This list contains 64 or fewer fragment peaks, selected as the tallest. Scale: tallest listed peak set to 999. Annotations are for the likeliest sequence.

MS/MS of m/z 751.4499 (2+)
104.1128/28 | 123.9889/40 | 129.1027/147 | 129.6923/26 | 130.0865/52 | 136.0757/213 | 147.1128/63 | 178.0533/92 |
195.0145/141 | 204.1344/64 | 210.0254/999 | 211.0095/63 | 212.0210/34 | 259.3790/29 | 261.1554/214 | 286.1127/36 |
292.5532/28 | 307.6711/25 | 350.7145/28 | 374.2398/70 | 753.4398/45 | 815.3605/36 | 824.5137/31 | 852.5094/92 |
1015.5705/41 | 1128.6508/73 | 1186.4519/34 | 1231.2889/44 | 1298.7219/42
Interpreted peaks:
- y(1), 147.1128
- y(2), 204.1344
- y(3), 261.1554
- y(4), 374.2398
- b(7), 753.4398
- b(8), 852.5094
- b(9), 1015.5705
- b(10), 1128.6508
- y(1)-H2O, 129.1027
- y(1)-NH3, 130.0865
- a(8), 824.5137
- immonium Y, 136.0757
Interpretation: LRVMPGVVYLIGGK
Chance of being right: 0.98
Modified residues: none
Calculated monoisotopic mass: 1500.8850 Da
Precursor mass error: +0.1 ppm
Share of listed intensity explained: 39%
Backbone bonds with an ion: 7 of 13
Organism: Leishmania tarentolae

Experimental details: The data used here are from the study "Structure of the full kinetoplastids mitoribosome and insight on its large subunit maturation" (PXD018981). The study's record names Leishmania tarentolae and Trypanosoma cruzi cruzi. Cryo-EM study of mitoribosomes purified from the kinetoplastid parasites Leishmania tarentolae and Trypanosoma cruzi. Proteomics of the purified mitoribosome samples identifies their protein composition. The two species are analysed separately, without a treatment comparison. Proteolysis: trypsin. These spectra were measured on Q Exactive.